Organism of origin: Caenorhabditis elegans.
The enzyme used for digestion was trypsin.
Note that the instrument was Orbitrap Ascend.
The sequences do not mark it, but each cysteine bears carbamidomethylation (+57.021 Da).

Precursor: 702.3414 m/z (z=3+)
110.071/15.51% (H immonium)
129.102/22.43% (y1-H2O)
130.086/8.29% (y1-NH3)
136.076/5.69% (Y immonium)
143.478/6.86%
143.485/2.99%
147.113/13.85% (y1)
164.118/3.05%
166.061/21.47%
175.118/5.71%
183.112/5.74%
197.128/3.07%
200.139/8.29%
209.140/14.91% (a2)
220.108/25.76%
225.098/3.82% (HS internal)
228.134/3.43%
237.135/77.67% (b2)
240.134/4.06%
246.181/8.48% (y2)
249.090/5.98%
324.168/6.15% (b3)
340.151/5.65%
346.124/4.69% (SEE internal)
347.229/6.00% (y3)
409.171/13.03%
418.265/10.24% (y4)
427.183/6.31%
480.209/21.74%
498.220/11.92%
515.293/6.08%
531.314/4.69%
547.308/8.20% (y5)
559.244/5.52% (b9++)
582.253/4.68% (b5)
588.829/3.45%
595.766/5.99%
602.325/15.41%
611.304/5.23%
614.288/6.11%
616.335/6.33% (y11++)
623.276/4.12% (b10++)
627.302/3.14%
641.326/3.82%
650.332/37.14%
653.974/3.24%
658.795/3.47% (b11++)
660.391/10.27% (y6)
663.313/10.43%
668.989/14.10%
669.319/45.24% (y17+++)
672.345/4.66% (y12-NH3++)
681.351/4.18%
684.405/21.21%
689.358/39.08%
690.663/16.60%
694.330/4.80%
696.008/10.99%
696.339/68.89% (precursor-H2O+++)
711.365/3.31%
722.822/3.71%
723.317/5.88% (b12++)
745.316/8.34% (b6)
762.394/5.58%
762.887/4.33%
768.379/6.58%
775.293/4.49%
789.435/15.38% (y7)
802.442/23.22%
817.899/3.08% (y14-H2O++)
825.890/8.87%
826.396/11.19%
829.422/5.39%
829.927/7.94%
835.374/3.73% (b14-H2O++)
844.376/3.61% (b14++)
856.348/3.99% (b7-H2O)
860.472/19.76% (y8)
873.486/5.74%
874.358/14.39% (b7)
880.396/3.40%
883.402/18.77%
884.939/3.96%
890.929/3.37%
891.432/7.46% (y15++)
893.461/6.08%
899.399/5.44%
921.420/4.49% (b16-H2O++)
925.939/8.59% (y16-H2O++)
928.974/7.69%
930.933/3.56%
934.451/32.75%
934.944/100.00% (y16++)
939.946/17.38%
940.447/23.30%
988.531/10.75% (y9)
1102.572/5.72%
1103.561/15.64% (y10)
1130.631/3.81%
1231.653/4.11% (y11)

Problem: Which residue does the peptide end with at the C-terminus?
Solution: Lysine, symbol K.

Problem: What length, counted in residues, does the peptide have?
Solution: Length: 18 residues.

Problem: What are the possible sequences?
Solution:
  VHSEEYEKN[Deamidated]QAEIEATVK [0.99]